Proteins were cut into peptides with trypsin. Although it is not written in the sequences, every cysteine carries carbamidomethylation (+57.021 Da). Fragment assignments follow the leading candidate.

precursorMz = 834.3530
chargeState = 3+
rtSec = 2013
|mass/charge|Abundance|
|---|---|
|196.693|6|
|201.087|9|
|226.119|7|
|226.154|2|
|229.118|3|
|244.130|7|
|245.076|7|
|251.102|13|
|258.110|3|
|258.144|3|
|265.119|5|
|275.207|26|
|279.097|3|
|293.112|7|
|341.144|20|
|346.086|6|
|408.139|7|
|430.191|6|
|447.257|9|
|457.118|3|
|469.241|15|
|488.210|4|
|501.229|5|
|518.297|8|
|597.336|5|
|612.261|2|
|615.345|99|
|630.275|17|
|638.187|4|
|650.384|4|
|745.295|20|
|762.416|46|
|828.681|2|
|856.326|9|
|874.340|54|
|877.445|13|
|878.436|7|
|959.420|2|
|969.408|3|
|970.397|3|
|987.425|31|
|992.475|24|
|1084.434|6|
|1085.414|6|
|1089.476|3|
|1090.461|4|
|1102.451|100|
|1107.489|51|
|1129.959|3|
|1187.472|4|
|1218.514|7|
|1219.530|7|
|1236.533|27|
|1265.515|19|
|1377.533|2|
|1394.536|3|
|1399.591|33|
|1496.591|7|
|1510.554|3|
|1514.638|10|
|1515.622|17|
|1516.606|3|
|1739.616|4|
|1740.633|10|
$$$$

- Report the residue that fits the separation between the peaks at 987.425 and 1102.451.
  Subtraction gives 115.026, which matches the residue mass of aspartate (D) (115.027).

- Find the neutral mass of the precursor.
  2500.037 Da, calculated as (m/z − 1.00728) × 3.

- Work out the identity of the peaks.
  y2+ 275.207, y4+ 447.257, y5+ 518.297, y6+ 615.345, y7+ 762.416, y8+ 877.445, y9+ 992.475, y10+ 1107.489, y11+ 1236.533, y12+ 1399.591, y13+ 1514.638, b2+ 244.130, b4+ 430.191, b5+ 501.229, b6+ 630.275, b7+ 745.295, b8+ 874.340, b9+ 987.425, b10+ 1102.451, b11+ 1265.515, b12+ 1394.536, b15+ 1739.616, y6-H2O+ 597.336, y10-H2O+ 1089.476, y10-NH3+ 1090.461, y11-H2O+ 1218.514, y11-NH3+ 1219.530, y13-H2O+ 1496.591, b2-H2O+ 226.119, b6-H2O+ 612.261, b8-H2O+ 856.326, b9-H2O+ 969.408, b9-NH3+ 970.397, b10-H2O+ 1084.434, b10-NH3+ 1085.414, b12-NH3+ 1377.533, parent-NH3+++ 828.681, int(EA) 201.087, int(ID) 229.118, int(ED) 245.076, int(DY-CO) 251.102, int(GEA) 258.110, int(YE-CO) 265.119, int(DY) 279.097, int(YE) 293.112, int(PAGD) 341.144, int(DDD) 346.086, int(DYE) 408.139, int(PAGDK) 469.241

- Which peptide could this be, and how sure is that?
  KDGEAEDEIDYEDDDFPAGDKK, 99%

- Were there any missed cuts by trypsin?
  2 left uncut: after K1 and K21.

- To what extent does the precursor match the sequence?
  The calculated m/z comes out at 834.3540, for an error of -1.2 ppm.

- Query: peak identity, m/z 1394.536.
  You are looking at b12+ at m/z 1394.536, which corresponds to the first 12 residues (KDGEAEDEIDYE), charge 1+.

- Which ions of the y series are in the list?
  y2, y4, y5, y6, y7, y8, y9, y10, y11, y12 and y13.